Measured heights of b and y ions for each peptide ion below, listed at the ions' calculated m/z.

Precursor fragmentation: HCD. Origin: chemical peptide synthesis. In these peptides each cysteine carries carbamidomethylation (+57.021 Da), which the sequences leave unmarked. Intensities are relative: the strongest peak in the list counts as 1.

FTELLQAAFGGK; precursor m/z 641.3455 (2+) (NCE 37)
    147.113 0.85 (y1)
    204.134 0.41 (y2)
    249.123 0.77 (b2)
    261.156 0.93 (y3)
    378.166 0.35 (b3)
    396.224 0.17 (y8^2)
    408.224 1.00 (y4)
    479.261 0.97 (y5)
    550.298 0.98 (y6)
    678.357 0.50 (y7)
    791.441 0.87 (y8)
    904.525 0.36 (y9)
    1033.568 0.43 (y10)

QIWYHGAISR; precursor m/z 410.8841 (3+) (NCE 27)
    175.119 0.08 (y1)
    242.150 0.03 (b2)
    262.151 0.09 (y2)
    320.680 0.79 (y6^2)
    375.235 0.14 (y3)
    402.212 0.51 (y7^2)
    446.272 0.13 (y4)
    495.251 0.53 (y8^2)
    503.294 1.00 (y5)
    551.793 0.04 (y9^2)
    640.353 0.28 (y6)
    803.416 0.11 (y7)

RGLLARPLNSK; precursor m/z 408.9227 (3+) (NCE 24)
    147.113 0.22 (y1)
    214.130 0.01 (b2)
    234.145 0.17 (y2)
    279.666 0.05 (y5^2)
    327.214 0.08 (b3)
    334.222 0.31 (b6^2)
    348.188 0.04 (y3)
    382.748 0.02 (b7^2)
    439.290 0.26 (b8^2)
    440.298 0.15 (b4)
    449.777 0.01 (y8^2)
    496.312 1.00 (b9^2)
    506.319 0.02 (y9^2)
    511.335 0.06 (b5)
    534.830 0.08 (y10^2)
    539.828 0.97 (b10^2)
    558.325 0.22 (y5)
    667.436 0.01 (b6)
    785.463 0.02 (y7)
    1068.652 0.01 (y10)

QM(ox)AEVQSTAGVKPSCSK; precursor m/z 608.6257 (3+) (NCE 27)
    147.113 0.05 (y1)
    234.145 0.04 (y2)
    276.101 0.13 (b2)
    347.138 0.02 (b3)
    353.681 0.05 (y6^2)
    394.175 0.01 (y3)
    431.726 0.08 (y8^2)
    467.245 0.10 (y9^2)
    476.181 0.02 (b4)
    481.208 0.02 (y4)
    517.769 0.10 (y10^2)
    561.285 0.51 (y11^2)
    575.249 0.03 (b5)
    578.260 0.35 (y5)
    625.314 0.87 (y12^2)
    674.848 1.00 (y13^2)
    703.308 0.01 (b6)
    706.355 0.16 (y6)
    739.369 0.47 (y14^2)
    774.888 0.96 (y15^2)
    805.424 0.04 (y7)
    839.382 0.02 (b16^2)
    848.406 0.07 (y16^2)
    862.445 0.18 (y8)
    933.482 0.10 (y9)
    1019.446 0.01 (b10)
    1034.530 0.04 (y10)
    1121.562 0.08 (y11)

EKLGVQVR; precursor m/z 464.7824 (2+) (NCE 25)
    175.119 0.08 (y1)
    258.145 0.09 (b2)
    274.187 0.05 (y2)
    336.214 0.04 (y6^2)
    371.229 0.21 (b3)
    400.261 0.17 (y7^2)
    402.246 0.22 (y3)
    428.250 0.01 (b4)
    501.314 0.10 (y4)
    527.319 0.01 (b5)
    558.336 0.71 (y5)
    671.420 1.00 (y6)
    754.446 0.01 (b7)

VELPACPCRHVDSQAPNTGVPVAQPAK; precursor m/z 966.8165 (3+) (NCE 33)
    147.113 0.15 (y1)
    229.118 1.00 (b2)
    315.203 0.83 (y3)
    342.202 0.08 (b3)
    514.298 0.16 (y5)
    589.830 0.08 (y12^2)
    610.787 0.09 (b10^2)
    670.323 0.07 (b6)
    710.420 0.96 (y7)
    761.350 0.12 (b13^2)
    825.380 0.20 (b14^2)
    860.898 0.23 (b15^2)
    866.509 0.17 (y9)
    1045.481 0.08 (b19^2)
    1095.015 0.08 (b20^2)
    1115.063 0.11 (y21^2)
    1178.653 0.54 (y12)
    1195.079 0.09 (y22^2)
    1249.690 0.09 (y13)
    1279.124 0.20 (y24^2)
    1434.662 0.09 (b12)
    1720.789 0.11 (b15)

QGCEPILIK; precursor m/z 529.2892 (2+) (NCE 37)
    147.113 1.00 (y1)
    186.087 0.38 (b2)
    260.197 0.63 (y2)
    292.213 0.06 (y5^2)
    346.118 0.06 (b3)
    373.281 0.57 (y3)
    436.749 0.02 (y7^2)
    475.161 0.05 (b4)
    486.365 0.12 (y4)
    572.213 0.02 (b5)
    583.418 0.93 (y5)
    685.297 0.03 (b6)
    712.460 0.13 (y6)
    798.381 0.02 (b7)
    872.491 0.07 (y7)
    911.466 0.01 (b8)
    929.512 0.09 (y8)